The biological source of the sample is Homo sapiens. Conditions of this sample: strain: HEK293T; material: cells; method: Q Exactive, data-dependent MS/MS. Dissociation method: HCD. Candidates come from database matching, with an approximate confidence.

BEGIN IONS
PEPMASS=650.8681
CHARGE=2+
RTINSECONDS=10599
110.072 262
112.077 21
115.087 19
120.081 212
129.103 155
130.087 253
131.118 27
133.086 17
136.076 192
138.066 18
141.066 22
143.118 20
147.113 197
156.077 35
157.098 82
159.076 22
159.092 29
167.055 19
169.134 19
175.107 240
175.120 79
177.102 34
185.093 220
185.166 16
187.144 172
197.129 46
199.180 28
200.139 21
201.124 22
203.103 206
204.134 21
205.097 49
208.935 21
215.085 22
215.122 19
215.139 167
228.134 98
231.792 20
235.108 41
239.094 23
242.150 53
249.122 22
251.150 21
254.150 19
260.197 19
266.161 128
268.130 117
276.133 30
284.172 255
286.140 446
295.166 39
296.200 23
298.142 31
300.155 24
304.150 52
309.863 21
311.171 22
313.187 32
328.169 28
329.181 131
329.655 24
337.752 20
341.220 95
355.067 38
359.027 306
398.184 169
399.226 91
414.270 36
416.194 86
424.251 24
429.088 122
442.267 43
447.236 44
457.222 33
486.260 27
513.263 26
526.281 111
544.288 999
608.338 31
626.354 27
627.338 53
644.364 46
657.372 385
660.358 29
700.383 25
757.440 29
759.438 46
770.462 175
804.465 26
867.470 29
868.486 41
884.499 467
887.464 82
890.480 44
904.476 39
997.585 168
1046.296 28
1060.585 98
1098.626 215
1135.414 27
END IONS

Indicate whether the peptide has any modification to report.
None to report.

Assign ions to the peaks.
| m/z | ion |
|---|---|
| 147.113 | y(1) |
| 284.172 | y(2) |
| 447.236 | y(3) |
| 544.288 | y(4) |
| 657.372 | y(5) |
| 770.462 | y(6) |
| 884.499 | y(7) |
| 997.585 | y(8) |
| 1098.626 | y(9) |
| 203.103 | b(2) |
| 304.150 | b(3) |
| 644.364 | b(6) |
| 757.440 | b(7) |
| 129.103 | y(1)-H2O |
| 130.087 | y(1)-NH3 |
| 266.161 | y(2)-H2O |
| 526.281 | y(4)-H2O |
| 867.470 | y(7)-NH3 |
| 185.093 | b(2)-H2O |
| 286.140 | b(3)-H2O |
| 399.226 | b(4)-H2O |
| 513.263 | b(5)-H2O |
| 626.354 | b(6)-H2O |
| 627.338 | b(6)-NH3 |
| 175.107 | a(2) |
| 187.144 | int TL-CO |
| 197.129 | int TL-H2O |
| 200.139 | int LN-CO |
| 215.139 | int TL |
| 228.134 | int LN |
| 311.171 | int TLN-H2O |
| 329.181 | int TLN |
| 341.220 | int LNL |
| 398.184 | int PYH |
| 442.267 | int TLNL |
| 110.072 | imm(H) |
| 136.076 | imm(Y) |

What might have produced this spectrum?
TTTLNLLPYHK (99%)

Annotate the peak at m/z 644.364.
The identity of the m/z 644.364 peak is b(6): the first 6 residues (TTTLNL), charge 1+.

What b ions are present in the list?
b2, b3, b6 and b7.